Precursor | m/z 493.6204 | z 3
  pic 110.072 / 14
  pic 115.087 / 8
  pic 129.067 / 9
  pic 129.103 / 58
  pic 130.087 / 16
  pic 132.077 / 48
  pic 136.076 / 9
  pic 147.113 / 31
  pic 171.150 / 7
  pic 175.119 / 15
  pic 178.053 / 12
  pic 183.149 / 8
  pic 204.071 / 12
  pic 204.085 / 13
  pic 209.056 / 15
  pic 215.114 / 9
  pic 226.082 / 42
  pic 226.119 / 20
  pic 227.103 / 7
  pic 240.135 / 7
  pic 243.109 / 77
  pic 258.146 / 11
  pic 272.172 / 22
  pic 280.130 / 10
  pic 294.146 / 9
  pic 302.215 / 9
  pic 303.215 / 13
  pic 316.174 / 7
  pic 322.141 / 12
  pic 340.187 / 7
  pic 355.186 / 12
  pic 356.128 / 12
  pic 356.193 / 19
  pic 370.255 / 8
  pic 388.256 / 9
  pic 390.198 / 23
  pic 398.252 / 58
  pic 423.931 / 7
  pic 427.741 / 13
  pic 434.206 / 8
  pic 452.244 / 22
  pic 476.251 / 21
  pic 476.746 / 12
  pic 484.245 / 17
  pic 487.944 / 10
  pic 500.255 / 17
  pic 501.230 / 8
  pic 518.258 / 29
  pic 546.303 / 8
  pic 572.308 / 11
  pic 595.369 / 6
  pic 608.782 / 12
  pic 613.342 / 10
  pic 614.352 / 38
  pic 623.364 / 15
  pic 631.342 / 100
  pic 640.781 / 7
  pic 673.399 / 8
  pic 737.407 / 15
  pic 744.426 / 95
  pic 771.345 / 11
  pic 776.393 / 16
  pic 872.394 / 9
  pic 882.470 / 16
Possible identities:
  RGLAPQNKPELQK (secure, 99%)
Modifications: none
Formula: C64H111N21O19
Error: +1.9 ppm
Species: Homo sapiens
Identified fragments:
  pic 110.072 / 14 [n/a]
  pic 115.087 / 8 [n/a]
  pic 129.067 / 9 [n/a]
  pic 129.103 / 58 [y1-18]
  pic 130.087 / 16 [y1-17]
  pic 132.077 / 48 [n/a]
  pic 136.076 / 9 [n/a]
  pic 147.113 / 31 [y1]
  pic 171.150 / 7 [n/a]
  pic 175.119 / 15 [n/a]
  pic 178.053 / 12 [n/a]
  pic 183.149 / 8 [n/a]
  pic 204.071 / 12 [n/a]
  pic 204.085 / 13 [n/a]
  pic 209.056 / 15 [n/a]
  pic 215.114 / 9 [n/a]
  pic 226.082 / 42 [n/a]
  pic 226.119 / 20 [n/a]
  pic 227.103 / 7 [n/a]
  pic 240.135 / 7 [n/a]
  pic 243.109 / 77 [n/a]
  pic 258.146 / 11 [y2-17]
  pic 272.172 / 22 [n/a]
  pic 280.130 / 10 [n/a]
  pic 294.146 / 9 [n/a]
  pic 302.215 / 9 [n/a]
  pic 303.215 / 13 [n/a]
  pic 316.174 / 7 [n/a]
  pic 322.141 / 12 [n/a]
  pic 340.187 / 7 [n/a]
  pic 355.186 / 12 [n/a]
  pic 356.128 / 12 [n/a]
  pic 356.193 / 19 [n/a]
  pic 370.255 / 8 [a4]
  pic 388.256 / 9 [y3]
  pic 390.198 / 23 [n/a]
  pic 398.252 / 58 [b4]
  pic 423.931 / 7 [n/a]
  pic 427.741 / 13 [n/a]
  pic 434.206 / 8 [n/a]
  pic 452.244 / 22 [n/a]
  pic 476.251 / 21 [n/a]
  pic 476.746 / 12 [n/a]
  pic 484.245 / 17 [n/a]
  pic 487.944 / 10 [parent-17^3]
  pic 500.255 / 17 [n/a]
  pic 501.230 / 8 [n/a]
  pic 518.258 / 29 [n/a]
  pic 546.303 / 8 [b10^2]
  pic 572.308 / 11 [n/a]
  pic 595.369 / 6 [a6]
  pic 608.782 / 12 [n/a]
  pic 613.342 / 10 [n/a]
  pic 614.352 / 38 [y5]
  pic 623.364 / 15 [b6]
  pic 631.342 / 100 [n/a]
  pic 640.781 / 7 [n/a]
  pic 673.399 / 8 [n/a]
  pic 737.407 / 15 [b7]
  pic 744.426 / 95 [n/a]
  pic 771.345 / 11 [n/a]
  pic 776.393 / 16 [n/a]
  pic 872.394 / 9 [n/a]
  pic 882.470 / 16 [n/a]

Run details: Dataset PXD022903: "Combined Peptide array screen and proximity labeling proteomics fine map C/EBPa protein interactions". Sample from Homo sapiens. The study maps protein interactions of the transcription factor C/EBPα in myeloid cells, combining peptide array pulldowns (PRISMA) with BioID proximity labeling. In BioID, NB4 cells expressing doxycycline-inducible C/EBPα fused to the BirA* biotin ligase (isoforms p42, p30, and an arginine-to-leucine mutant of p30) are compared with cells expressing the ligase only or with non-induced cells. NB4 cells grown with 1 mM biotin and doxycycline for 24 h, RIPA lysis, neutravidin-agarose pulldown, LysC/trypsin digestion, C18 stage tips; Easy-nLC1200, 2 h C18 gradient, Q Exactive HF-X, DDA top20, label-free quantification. Sample details: strain: NB4; material: cells; extract: neutravidin pulldown of biotinylated proteins; method: BioID, label-free DDA, Q Exactive HF-X. Proteins were digested with trypsin. Spectra were acquired by HCD fragmentation.